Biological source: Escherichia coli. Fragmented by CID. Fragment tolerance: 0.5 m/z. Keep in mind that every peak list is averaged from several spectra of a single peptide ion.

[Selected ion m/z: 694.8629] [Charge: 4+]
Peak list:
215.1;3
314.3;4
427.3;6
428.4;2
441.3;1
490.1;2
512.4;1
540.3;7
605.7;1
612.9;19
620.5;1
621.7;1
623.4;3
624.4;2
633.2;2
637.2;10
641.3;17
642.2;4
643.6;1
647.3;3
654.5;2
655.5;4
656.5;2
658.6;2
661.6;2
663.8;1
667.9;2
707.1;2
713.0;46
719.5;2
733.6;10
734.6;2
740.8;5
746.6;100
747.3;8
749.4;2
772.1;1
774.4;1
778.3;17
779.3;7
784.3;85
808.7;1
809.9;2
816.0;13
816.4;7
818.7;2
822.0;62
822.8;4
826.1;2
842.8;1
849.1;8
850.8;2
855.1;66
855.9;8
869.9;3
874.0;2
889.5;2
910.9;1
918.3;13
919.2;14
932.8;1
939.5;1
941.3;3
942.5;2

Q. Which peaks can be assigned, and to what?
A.
- y12^2+, 733.6
- y15^2+ +GSE, 869.9
- y16^2+ +P, 918.3
- y16^3+, 612.9
- y17^3+ +K, 655.5
- y19^3+ +GD, 713.0
- y20^3+ +T, 746.6
- y21^3+ +L, 784.3
- y22^3+ +L, 822.0
- y23^3+ +V, 855.1
- b2 +DV, 215.1
- b3 +V, 314.3
- b4 +L, 427.3
- b5 +L, 540.3
- b6 +T, 641.3
- y21-H2O^3+, 778.3
- y22-H2O^3+, 816.0
- b6-H2O, 623.4
- b13-H2O^2+, 647.3
- b4 M+1, 428.4
- b6-H2O M+1, 624.4
- b6 M+1, 642.2

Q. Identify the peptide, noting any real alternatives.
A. DVVLLTGDKPGSEPETQALC[+57.0215]QLIHR
Match probability: 99%